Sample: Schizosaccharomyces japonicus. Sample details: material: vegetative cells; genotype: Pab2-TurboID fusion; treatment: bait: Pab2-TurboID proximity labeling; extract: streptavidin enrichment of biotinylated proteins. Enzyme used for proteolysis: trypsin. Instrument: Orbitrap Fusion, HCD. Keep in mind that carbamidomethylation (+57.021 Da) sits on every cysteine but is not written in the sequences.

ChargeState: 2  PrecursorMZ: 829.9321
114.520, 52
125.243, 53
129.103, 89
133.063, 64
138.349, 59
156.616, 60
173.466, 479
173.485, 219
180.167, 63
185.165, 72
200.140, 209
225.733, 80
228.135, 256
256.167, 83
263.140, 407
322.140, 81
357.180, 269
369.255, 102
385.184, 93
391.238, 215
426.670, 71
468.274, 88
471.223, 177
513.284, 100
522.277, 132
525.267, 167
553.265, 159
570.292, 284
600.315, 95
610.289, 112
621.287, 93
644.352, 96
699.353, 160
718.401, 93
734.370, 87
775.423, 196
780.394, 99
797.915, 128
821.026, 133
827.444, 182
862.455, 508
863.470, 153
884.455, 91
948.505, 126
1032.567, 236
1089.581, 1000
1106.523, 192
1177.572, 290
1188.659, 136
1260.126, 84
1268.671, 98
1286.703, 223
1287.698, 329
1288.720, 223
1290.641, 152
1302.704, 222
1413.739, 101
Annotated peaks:
200.140,a2
228.135,b2
263.140,y2
357.180,b3
391.238,y3
471.223,b4
522.277,y4
553.265,b5-17
570.292,b5
610.289,b6-17
718.401,y6
775.423,y7
780.394,b8-17
862.455,y8
884.455,b9
1032.567,y10
1089.581,y11
1188.659,y12
1302.704,y13
1413.739,y14-18
Assignment: NLENVGGISGPVMKPF 0.99
Mass error: -0.1 ppm
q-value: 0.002
Protein: Dihydroorotate dehydrogenase (quinone), mitochondrial (ura3, B6JXQ5)
Location: 347-362
Taxon: Schizosaccharomyces japonicus
Peptide ends: one end was not made by the enzyme